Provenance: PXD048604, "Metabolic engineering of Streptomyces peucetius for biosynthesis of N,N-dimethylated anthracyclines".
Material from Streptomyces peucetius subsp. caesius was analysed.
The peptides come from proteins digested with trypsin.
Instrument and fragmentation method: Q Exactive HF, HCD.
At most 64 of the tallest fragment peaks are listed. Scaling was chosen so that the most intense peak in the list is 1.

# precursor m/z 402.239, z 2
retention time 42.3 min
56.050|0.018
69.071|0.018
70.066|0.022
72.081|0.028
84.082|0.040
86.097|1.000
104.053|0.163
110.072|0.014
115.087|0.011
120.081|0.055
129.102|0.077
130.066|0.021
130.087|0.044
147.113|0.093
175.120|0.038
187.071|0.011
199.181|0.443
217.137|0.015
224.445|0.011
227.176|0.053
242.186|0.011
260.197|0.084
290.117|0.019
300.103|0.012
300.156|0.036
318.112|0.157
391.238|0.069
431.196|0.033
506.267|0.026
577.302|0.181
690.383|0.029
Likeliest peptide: LIADMLK - confident, 99%
PTMs: none; Theoretical neutral mass: 802.4623 Da; Organism: Streptomyces peucetius; Precursor neutral mass: 802.463 Da
Annotated peaks: imm(K-NH3) (84.08), imm(L/I) (86.10), imm(M) (104.05), y1-H2O (129.10), y1-NH3 (130.09), y1 (147.11), AD internal (187.07), a2 (199.18), b2 (227.18), y2-H2O (242.19), y2 (260.20), IAD internal (300.16), ADM internal (318.11), y3 (391.24), IADM internal (431.20), y4 (506.27), y5 (577.30), y6 (690.38)